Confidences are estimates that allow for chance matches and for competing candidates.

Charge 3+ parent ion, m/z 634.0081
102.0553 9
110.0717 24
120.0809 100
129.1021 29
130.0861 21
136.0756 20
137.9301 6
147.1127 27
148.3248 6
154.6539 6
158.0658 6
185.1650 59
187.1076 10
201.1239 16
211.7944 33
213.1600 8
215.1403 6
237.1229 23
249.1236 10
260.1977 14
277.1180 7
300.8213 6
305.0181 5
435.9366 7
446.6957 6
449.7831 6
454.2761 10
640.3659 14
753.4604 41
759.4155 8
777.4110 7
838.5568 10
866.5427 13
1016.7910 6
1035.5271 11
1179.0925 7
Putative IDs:
#1 VITYGTFDLLHWGHIK: fairly high
Calculated mass: 1899.0043 Da
Precursor error: -1.0 ppm
Matched intensity: 59%
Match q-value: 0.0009
Peak assignments: H immonium = 110.0717 | F immonium = 120.0809 | y1-H2O = 129.1021 | y1-NH3 = 130.0861 | Y immonium = 136.0756 | y1 = 147.1127 | a2 = 185.1650 | b2 = 213.1600 | internal IT = 215.1403 | internal TF = 249.1236 | y2 = 260.1977 | y4 = 454.2761 | y5 = 640.3659 | y6 = 777.4110

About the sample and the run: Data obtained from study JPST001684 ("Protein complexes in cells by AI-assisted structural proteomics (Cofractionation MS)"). organism=Bacillus subtilis subsp. subtilis str. 168. The digesting enzyme was trypsin. The instrument was Q Exactive.